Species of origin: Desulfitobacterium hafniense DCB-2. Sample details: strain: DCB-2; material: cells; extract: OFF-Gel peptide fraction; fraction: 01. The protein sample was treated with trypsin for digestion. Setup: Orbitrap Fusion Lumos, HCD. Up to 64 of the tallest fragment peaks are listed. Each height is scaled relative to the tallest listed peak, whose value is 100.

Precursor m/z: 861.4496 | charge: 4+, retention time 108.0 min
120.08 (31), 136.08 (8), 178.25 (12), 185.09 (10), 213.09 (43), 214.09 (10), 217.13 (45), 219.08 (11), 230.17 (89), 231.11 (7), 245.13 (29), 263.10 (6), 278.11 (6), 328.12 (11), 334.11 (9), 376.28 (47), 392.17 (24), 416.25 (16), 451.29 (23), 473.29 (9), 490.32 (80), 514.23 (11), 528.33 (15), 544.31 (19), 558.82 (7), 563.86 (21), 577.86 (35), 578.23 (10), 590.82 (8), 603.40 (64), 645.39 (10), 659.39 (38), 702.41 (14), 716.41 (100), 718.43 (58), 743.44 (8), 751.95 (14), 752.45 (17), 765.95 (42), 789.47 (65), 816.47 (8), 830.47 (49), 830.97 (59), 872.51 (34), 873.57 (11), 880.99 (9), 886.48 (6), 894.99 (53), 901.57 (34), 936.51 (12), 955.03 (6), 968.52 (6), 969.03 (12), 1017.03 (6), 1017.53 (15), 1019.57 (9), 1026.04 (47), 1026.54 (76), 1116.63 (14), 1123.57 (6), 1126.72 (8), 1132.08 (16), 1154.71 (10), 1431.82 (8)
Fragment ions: y1 at 376.28, y2 at 490.32, y3 at 603.40, y4 at 718.43, y5 at 789.47, y6 at 936.51, y8++ at 590.82, b1 at 416.25, b2 at 544.31, b3 at 901.57, b3++ at 451.29, b5++ at 528.33, b6 at 1154.71, b6++ at 577.86, b7++ at 659.39, b8 at 1431.82, b8++ at 716.41, b9++ at 765.95, b10++ at 830.47, b11++ at 894.99, b12++ at 968.52, b13++ at 1026.04, b15++ at 1132.08, y2-NH3 at 473.29, y6-CH4SO at 872.51, y7-CH4SO at 1019.57, y8-CH4SO at 1116.63, y8-CH4SO++ at 558.82, b11-NH3++ at 886.48, b13-H2O++ at 1017.03, b13-NH3++ at 1017.53, b15-NH3++ at 1123.57, a3 at 873.57, a6 at 1126.72, internal DP-CO at 185.09, internal DP at 213.09, internal PF-CO at 217.13, internal M[Oxidation]A at 219.08, internal PF at 245.13, internal FD at 263.10, internal YN at 278.11, internal DPD at 328.12, internal M[Oxidation]AD at 334.11, internal PFM[Oxidation] at 392.17, internal PFM[Oxidation]AD at 578.23, imm(F) at 120.08, imm(Y) at 136.08, tag ion at 230.17, b10++ isotope at 830.97, b12++ isotope at 969.03, b13++ isotope at 1026.54
Peptide: [TMT6plex]-WQK[TMT6plex]PGVYNVEEFDPDPFM[Oxidation]ADLNK[TMT6plex]
Estimated confidence: 0.99
Molecular formula: C150[13C]12H239N32[15N]3O45S | Explained intensity: 91% | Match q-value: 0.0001 | From protein: Saccharopine dehydrogenase (Dhaf_1555, B8FP80) | Position in protein: 362-384 | Taxon: Desulfitobacterium hafniense | Measured neutral mass: 3441.769 Da